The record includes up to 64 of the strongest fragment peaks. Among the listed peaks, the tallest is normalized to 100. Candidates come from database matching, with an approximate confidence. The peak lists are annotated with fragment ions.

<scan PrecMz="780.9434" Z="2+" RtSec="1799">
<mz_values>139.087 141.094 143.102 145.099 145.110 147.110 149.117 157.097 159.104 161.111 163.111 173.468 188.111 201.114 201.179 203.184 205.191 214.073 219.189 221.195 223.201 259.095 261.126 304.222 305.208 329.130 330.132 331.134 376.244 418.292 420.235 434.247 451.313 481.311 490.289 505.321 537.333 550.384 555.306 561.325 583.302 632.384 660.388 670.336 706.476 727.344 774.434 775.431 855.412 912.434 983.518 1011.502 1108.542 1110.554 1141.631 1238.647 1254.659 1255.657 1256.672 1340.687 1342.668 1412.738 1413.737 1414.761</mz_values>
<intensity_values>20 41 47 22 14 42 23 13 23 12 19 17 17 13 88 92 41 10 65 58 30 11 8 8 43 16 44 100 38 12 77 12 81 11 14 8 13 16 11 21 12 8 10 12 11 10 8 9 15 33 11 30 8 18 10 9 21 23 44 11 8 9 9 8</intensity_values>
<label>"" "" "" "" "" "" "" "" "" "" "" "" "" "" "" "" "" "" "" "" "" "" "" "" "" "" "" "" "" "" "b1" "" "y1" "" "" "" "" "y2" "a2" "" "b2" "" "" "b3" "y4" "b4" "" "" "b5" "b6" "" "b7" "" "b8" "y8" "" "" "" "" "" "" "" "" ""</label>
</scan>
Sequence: [+304.2054]-DYSGQGVVK[+304.2054], probability 99%
Mods: an iTRAQ 8-plex tag on the N-terminus and an iTRAQ 8-plex tag on K9; Formula: C55[13C]14H113N17[15N]2O21; Calculated mass: 1559.8769 Da; Intensity explained: 21%; Bonds covered: 8 of 8; Order not shown by the fragments: none

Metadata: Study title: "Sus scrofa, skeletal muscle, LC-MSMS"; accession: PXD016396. This sample is of Sus scrofa domesticus origin. Muscle lysed in SDS/urea buffer with PMSF, reduced with TCEP, alkylated with iodoacetamide, trypsin digested, iTRAQ 8-plex labelled, pooled and fractionated; nano-LC-MS/MS on an Orbitrap instrument. Sample details: run type: fraction series; strain: Duroc x Landrace x Large White crossbred; material: longissimus dorsi skeletal muscle; multiplexed diets: control (1.31% lysine), lysine deficiency (0.83% lysine), lysine rescue, pooled reference; fraction: 10. Digestion was done with trypsin. Recorded with HCD fragmentation (instrument: Orbitrap Fusion).